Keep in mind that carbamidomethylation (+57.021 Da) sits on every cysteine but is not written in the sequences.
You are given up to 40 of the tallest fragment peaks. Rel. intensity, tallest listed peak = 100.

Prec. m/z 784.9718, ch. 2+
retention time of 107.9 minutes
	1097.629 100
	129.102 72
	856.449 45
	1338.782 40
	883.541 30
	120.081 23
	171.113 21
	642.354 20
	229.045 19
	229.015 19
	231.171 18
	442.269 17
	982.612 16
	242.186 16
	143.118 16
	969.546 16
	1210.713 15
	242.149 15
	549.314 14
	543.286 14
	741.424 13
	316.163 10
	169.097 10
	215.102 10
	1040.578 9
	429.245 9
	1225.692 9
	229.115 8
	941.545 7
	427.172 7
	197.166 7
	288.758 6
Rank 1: KIPAFLNVVDIAGLV
Match probability: 0.90
Modifications: none
Chemical formula: C75H125N17O19
Mass error: -3.0 ppm
Matched intensity: 57%
Bond coverage: 6 of 14
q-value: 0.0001
Marked peaks: 120.08 -> imm(F); 143.12 -> internal GL-CO; 169.10 -> internal PA; 171.11 -> internal GL; 215.10 -> internal VD; 231.17 -> y2; 242.15 -> internal IAG; 242.19 -> b2; 316.16 -> internal PAF; 442.27 -> b8++; 549.31 -> b10++; 883.54 -> b8; 982.61 -> b9; 1097.63 -> b10; 1210.71 -> b11; 1338.78 -> b13

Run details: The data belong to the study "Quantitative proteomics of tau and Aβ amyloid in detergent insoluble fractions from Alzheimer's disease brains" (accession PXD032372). This sample is of Homo sapiens origin. Conditions of this sample: material: frontal cortex; clinical group: Alzheimer's disease. For digestion, Lys-N was used. MS/MS on Orbitrap Eclipse, fragmentation by HCD.